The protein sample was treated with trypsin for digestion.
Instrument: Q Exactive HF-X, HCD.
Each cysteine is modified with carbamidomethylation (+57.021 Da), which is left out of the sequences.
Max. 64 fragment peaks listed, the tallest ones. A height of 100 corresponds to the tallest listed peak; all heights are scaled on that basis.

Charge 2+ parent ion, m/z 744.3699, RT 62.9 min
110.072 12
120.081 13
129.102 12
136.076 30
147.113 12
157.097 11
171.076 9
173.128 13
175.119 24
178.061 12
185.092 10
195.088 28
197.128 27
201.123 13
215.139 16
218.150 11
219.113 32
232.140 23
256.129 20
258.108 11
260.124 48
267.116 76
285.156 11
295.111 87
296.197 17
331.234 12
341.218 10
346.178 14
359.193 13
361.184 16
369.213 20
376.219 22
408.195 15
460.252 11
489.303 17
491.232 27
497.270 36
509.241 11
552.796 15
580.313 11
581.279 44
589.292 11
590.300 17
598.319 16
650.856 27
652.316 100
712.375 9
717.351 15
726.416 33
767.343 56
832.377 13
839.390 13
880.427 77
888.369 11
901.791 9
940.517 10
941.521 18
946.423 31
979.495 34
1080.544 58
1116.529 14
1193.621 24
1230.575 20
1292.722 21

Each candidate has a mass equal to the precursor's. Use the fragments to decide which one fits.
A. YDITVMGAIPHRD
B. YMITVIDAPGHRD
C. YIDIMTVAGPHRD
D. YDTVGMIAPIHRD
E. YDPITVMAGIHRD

B (YMITVIDAPGHRD).

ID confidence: very strong
Ions assigned: y6 (652.316), b2 (295.111), y8 (880.427), a2 (267.116), y10 (1080.544), y7 (767.343), y5 (581.279), y9 (979.495), imm Y (136.076), internal GH (195.088), b4-H2O (491.232), internal IT-H2O (197.128), y11 (1193.621), b5-H2O (590.300), internal IT (215.139), b3 (408.195), internal MIT (346.178), internal TV (201.123), internal TV-CO (173.128), imm H (110.072), b4 (509.241)